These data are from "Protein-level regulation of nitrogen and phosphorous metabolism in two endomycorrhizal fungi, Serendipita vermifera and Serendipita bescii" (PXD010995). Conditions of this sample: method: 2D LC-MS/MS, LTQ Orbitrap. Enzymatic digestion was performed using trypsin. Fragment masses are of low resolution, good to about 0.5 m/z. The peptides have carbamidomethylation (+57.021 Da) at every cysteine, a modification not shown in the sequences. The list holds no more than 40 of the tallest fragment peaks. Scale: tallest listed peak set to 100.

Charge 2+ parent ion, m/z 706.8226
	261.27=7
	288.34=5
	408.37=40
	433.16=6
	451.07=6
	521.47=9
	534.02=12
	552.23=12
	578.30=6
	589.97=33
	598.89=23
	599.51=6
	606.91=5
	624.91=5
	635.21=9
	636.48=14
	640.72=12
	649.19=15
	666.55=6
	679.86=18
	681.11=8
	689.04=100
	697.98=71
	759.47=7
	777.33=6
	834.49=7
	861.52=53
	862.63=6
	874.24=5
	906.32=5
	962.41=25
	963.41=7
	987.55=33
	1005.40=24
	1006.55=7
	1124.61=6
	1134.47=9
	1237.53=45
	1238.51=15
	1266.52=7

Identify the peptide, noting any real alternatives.
DTSM[+15.9949]TPQDIFNK
Confidence in the match: 99%

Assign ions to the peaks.
261.27	y2
408.37	y3
521.47	y4
636.48	y5
861.52	y7
962.41	y8
598.89	y10²⁺
451.07	b4
552.23	b5
649.19	b6
777.33	b7
1005.40	b9
1266.52	b11
589.97	y10-H2O²⁺
433.16	b4-H2O
534.02	b5-H2O
759.47	b7-H2O
874.24	b8-H2O
987.55	b9-H2O
1134.47	b10-H2O
1124.61	a10
697.98	prec-H2O²⁺
862.63	y7 isotope
963.41	y8 isotope
1006.55	b9 isotope

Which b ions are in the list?
b4, b5, b6, b7, b9 and b11.

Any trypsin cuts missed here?
None.

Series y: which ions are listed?
y2, y3, y4, y5, y7, y8 and y10.